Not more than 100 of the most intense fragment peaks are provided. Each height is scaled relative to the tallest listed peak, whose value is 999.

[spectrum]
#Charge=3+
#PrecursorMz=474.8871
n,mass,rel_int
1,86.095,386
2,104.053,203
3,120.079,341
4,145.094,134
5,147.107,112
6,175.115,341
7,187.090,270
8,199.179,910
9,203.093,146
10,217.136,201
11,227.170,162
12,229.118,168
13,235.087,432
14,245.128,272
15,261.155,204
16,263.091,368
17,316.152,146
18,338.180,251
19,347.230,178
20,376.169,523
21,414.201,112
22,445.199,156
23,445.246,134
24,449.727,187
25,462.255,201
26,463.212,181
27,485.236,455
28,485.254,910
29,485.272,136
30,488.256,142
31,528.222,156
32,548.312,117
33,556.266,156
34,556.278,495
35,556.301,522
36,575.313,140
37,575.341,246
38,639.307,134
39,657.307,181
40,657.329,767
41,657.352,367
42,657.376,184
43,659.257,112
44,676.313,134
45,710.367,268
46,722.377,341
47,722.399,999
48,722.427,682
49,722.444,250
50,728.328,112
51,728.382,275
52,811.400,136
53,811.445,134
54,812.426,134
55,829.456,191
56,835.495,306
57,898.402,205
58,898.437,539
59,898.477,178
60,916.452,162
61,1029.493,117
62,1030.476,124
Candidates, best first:
1. MMLMSTATAFYR [near certain]
PTMs: none; Error: -7.8 ppm; Matched intensity: 35%; Bonds covered: 8 of 11; Species: Homo sapiens; Precursor neutral mass: 1421.639 Da; Residues whose order the peaks leave open: S5-T6, Y11-R12
Peak identities: 338.180: y(2), 485.254: y(3), 556.278: y(4), 657.329: y(5), 728.382: y(6), 916.452: y(8), 263.091: b(2), 376.169: b(3), 710.367: y(6)-H2O, 811.400: y(7)-H2O, 898.437: y(8)-H2O, 449.727: y(8)-H2O^2+, 1029.493: y(9)-H2O, 1030.476: y(9)-NH3, 86.095: imm. L/I, 104.053: imm. M, 120.079: imm. F

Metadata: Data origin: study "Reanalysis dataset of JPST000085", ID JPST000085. This one is from Homo sapiens. Conditions of this sample: strain: 585A1 induced pluripotent stem cell line; material: cells. The enzyme used for digestion was trypsin. The instrument was TripleTOF 5600.